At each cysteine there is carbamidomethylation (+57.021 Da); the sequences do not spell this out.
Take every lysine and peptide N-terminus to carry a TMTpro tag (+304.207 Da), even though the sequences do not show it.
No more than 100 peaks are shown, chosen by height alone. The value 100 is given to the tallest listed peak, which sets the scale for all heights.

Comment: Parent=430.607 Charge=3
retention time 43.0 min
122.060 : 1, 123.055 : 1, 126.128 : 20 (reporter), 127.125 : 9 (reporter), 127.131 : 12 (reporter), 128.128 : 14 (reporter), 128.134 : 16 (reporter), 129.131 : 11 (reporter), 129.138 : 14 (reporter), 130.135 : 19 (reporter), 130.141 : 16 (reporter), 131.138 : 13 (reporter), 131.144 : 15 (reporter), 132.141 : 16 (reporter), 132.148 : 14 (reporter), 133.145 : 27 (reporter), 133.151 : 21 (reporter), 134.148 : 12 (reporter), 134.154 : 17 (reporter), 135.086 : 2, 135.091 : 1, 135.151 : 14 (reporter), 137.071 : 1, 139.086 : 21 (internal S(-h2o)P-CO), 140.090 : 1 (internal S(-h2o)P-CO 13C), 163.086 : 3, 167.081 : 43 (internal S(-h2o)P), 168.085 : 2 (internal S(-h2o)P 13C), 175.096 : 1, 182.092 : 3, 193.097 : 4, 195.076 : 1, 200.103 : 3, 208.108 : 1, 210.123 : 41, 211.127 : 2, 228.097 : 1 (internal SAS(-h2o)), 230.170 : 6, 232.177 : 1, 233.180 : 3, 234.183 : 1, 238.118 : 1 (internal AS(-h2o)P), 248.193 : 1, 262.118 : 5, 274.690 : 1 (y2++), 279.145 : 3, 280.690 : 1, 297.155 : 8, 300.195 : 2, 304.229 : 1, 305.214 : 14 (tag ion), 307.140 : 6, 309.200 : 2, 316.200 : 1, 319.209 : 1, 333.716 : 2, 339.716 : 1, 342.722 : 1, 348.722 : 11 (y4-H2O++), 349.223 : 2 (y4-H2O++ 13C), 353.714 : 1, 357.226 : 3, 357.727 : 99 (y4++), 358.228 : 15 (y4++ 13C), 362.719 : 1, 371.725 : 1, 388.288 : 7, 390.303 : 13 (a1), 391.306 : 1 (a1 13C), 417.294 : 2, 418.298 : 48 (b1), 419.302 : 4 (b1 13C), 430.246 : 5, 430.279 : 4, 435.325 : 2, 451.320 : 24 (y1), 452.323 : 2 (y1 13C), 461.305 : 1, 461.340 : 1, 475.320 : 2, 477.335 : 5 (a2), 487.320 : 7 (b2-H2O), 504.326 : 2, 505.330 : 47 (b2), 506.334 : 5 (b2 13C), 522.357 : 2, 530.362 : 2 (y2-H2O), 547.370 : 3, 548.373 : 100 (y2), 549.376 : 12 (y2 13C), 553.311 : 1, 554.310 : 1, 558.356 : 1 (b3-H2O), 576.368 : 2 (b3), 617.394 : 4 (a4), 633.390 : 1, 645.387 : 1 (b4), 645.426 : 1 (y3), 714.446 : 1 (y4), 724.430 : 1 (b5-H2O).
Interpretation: LSAS(-h2o)PPK
Confidence: very likely
Modified residues: dehydration on S4; Calculated monoisotopic mass: 1288.8000 Da; Backbone bonds with an ion: 6 of 6; Taxon: Homo sapiens; Neutral mass: 1288.799 Da; Order not shown by the fragments: none

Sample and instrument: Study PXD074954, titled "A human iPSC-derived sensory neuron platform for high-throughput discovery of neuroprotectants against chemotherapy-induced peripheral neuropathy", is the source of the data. Sample from Homo sapiens. The sample: run type: fraction series; extract: Fe-NTA phosphopeptide enrichment; fraction: 5. The digestion used trypsin. Acquisition: HCD on Orbitrap Ascend.